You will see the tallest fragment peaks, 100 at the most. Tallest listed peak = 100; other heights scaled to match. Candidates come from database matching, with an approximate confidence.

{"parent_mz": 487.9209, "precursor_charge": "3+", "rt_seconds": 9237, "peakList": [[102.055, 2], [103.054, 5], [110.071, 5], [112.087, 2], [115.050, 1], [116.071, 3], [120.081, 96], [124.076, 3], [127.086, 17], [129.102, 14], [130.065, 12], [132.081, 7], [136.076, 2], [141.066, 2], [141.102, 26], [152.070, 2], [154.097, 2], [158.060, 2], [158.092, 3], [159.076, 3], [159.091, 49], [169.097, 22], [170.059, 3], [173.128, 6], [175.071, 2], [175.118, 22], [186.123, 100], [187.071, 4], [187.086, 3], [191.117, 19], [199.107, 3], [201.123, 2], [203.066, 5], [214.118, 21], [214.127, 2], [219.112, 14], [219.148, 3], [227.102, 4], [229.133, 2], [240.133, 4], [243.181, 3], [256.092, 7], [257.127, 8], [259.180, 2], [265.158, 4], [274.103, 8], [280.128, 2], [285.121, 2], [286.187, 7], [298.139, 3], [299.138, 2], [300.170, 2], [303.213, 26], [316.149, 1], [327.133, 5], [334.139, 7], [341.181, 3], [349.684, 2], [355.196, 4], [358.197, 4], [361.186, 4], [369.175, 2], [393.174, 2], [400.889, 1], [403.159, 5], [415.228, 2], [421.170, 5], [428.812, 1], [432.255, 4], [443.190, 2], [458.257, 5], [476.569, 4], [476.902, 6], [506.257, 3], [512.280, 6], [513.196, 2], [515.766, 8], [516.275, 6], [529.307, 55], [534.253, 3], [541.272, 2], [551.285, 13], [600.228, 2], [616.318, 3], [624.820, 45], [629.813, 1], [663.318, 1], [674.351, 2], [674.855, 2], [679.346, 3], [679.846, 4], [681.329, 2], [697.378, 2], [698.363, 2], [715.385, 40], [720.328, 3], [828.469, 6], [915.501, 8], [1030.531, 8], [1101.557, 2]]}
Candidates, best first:
1. NVFADSIWPEKR - 99%
PTMs: none | Monoisotopic mass: 1460.7412 Da | Precursor error: -0.2 ppm | Explained intensity: 74% | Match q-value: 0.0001
Assigned peaks:
186.123 → a2
120.081 → Imm-F
529.307 → y4
159.091 → Imm-W
624.820 → y10 2+
715.385 → y5
303.213 → y2
175.118 → y1
214.118 → b2
191.117 → internal-FA-CO
219.112 → internal-FA
551.285 → y9 2+
274.103 → internal-ADS
915.501 → y7
1030.531 → y8
515.766 → y8 2+
334.139 → internal-FAD
256.092 → internal-ADS-H2O
286.187 → y2-NH3
512.280 → y4-NH3
828.469 → y6
173.128 → internal-SI-CO
203.066 → internal-DS
458.257 → y7 2+
421.170 → internal-FADS
187.071 → internal-AD
227.102 → internal-PE
361.186 → b3
265.158 → y4 2+
432.255 → y3
355.196 → internal-PEK
358.197 → y5 2+
158.092 → y1-NH3
298.139 → internal-DSI-H2O
199.107 → internal-PE-CO
159.076 → internal-AD-CO
1101.557 → y9
175.071 → internal-DS-CO
698.363 → y5-NH3
102.055 → Imm-E
674.855 → y11 2+ isotope
112.087 → Imm-R-NH3
300.170 → internal-IW
674.351 → y11 2+
541.272 → internal-WPEK
201.123 → internal-SI
349.684 → y5-NH3 2+
415.228 → y3-NH3
697.378 → y5-H2O
316.149 → internal-DSI

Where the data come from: The sample was prepared from Brugia malayi. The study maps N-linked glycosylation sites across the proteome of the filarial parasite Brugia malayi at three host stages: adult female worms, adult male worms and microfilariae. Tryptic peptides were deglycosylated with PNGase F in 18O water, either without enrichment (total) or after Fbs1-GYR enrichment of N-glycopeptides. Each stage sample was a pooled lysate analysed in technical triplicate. The sample: material: whole worms; time: adult male; treatment: PNGase F deglycosylation in 18O water; extract: total tryptic peptides (no enrichment). The peptides come from proteins digested with trypsin. Run on Q Exactive.